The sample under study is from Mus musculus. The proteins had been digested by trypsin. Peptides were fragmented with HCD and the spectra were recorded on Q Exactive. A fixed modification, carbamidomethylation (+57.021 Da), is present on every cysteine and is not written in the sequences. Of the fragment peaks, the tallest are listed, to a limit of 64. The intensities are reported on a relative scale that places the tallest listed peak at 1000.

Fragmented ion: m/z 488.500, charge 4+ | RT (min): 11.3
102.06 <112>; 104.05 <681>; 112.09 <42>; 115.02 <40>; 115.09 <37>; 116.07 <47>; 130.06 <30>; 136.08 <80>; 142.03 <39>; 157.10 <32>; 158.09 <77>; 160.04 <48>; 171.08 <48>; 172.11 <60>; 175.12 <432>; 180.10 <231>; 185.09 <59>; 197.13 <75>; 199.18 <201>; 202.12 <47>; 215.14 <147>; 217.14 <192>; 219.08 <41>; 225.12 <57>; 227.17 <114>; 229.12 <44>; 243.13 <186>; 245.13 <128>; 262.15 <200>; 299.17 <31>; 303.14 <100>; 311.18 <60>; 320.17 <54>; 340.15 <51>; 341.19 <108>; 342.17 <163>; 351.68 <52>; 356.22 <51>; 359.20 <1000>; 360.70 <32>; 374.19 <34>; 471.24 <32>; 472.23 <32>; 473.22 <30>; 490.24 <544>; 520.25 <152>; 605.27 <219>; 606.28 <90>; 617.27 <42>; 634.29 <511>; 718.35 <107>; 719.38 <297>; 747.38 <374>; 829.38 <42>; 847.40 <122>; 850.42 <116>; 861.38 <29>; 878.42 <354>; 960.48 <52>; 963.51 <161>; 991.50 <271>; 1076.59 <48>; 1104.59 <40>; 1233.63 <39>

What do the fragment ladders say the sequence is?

The neutral mass calculated from the precursor m/z 488.500 and charge 4+ is 1949.971 Da.

y fragments, read from the C-terminus, starting with one water and one proton (19.018):
y1 175.12: +156.10 = R
y2 262.15: +87.03 = S
y3 359.20: +97.05 = P
y4 490.24: +131.04 = M
y5 605.27: +115.03 = D
y6 718.35: +113.08 = L/I
y7 847.40: +129.05 = E
y8 960.48: +113.08 = L/I
Remainder from the last y ion to MH+: 990.50 = a gap that this step does not resolve

b series, read from the N-terminus, beginning at a proton (1.007):
b2 320.17: +319.16 = a gap, perhaps R + Y
b4 520.25: +200.08 = a gap, perhaps A + E
b5 634.29: +114.04 = N
b6 747.38: +113.09 = L/I
b7 878.42: +131.04 = M
b8 991.50: +113.08 = L/I
b9 1104.59: +113.09 = L/I
b10 1233.63: +129.04 = E

Combined: <gap 319.16><gap 200.08>NLMLLELDMPSR. These steps give only the mass of each gap. I and L are not distinguished.

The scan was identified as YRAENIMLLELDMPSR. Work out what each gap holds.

319.16 = YR (calculated 319.164)
200.08 = AE (calculated 200.080)
The whole peptide comes to 1949.970 Da, against 1949.971 measured.

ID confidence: firm, 99%
Peaks accounted for:
mz,ion
175.12,y1+
262.15,y2+
359.20,y3+
180.10,y3++
490.24,y4+
605.27,y5+
718.35,y6+
847.40,y7+
960.48,y8+
320.17,b2+
520.25,b4+
634.29,b5+
747.38,b6+
878.42,b7+
991.50,b8+
1104.59,b9+
1233.63,b10+
158.09,y1-NH3+
341.19,y3-H2O+
342.17,y3-NH3+
472.23,y4-H2O+
473.22,y4-NH3+
829.38,y7-H2O+
617.27,b5-NH3+
719.38,a6+
850.42,a7+
963.51,a8+
1076.59,a9+
157.10,internal PS-CO
185.09,internal PS
199.18,internal LL-CO
215.14,internal LE-CO
225.12,internal LE-H2O
227.17,internal LL
229.12,internal LD
243.13,internal LE
356.22,internal LLE
471.24,internal LELD
102.06,immonium E
104.05,immonium M
112.09,immonium R-NH3
136.08,immonium Y